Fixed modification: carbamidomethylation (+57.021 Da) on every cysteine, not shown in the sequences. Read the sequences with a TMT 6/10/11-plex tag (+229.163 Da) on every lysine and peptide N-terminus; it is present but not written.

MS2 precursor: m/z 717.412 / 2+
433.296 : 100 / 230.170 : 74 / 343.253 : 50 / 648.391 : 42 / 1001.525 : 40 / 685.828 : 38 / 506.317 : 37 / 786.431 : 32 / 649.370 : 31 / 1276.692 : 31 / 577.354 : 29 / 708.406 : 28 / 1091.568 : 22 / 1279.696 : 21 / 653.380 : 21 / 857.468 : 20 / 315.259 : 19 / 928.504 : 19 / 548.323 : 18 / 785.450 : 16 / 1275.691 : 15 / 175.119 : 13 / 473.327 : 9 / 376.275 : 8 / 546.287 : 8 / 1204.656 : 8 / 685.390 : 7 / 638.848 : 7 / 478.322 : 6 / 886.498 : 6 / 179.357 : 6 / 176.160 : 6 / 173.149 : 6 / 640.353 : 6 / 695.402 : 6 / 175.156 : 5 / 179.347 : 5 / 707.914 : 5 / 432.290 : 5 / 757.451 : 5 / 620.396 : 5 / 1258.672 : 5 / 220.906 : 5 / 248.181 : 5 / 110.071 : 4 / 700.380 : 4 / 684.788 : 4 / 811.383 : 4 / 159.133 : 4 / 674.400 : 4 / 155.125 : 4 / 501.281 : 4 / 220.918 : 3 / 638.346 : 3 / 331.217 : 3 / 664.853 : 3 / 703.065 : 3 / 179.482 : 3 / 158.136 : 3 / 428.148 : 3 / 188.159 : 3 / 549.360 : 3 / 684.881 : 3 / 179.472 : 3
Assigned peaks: 376.275: y1 +K, 433.296: y2 +G, 548.323: y3 +D, 649.370: y4 +T, 786.431: y5 +H, 857.468: y6 +A, 928.504: y7 +A, 1091.568: y8 +Y, 546.287: y8²⁺, 343.253: b1 +L, 506.317: b2 +Y, 577.354: b3 +A, 648.391: b4 +A, 785.450: b5 +H, 886.498: b6 +T, 1001.525: b7 +D, 315.259: a1, 478.322: a2, 549.360: a3, 620.396: a4, 757.451: a5, 708.406: p-H2O²⁺, 110.071: imm H, 230.170: intact tag
Likeliest peptide: LYAAHTDGK 99%
Monoisotopic mass: 1432.8080 Da
Share of listed intensity explained: 68%
Cleavages seen: 8 of 8
Species: Oceanidesulfovibrio marinus
Observed mass: 1432.809 Da
Residues the ladder does not order: none

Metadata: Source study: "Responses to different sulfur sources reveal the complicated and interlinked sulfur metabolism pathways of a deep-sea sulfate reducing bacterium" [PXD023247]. organism=Oceanidesulfovibrio marinus. Experimental condition: run type: fraction series; strain: CS1; material: cells. Digest: trypsin. MS2 spectra: HCD, acquired on Q Exactive Plus.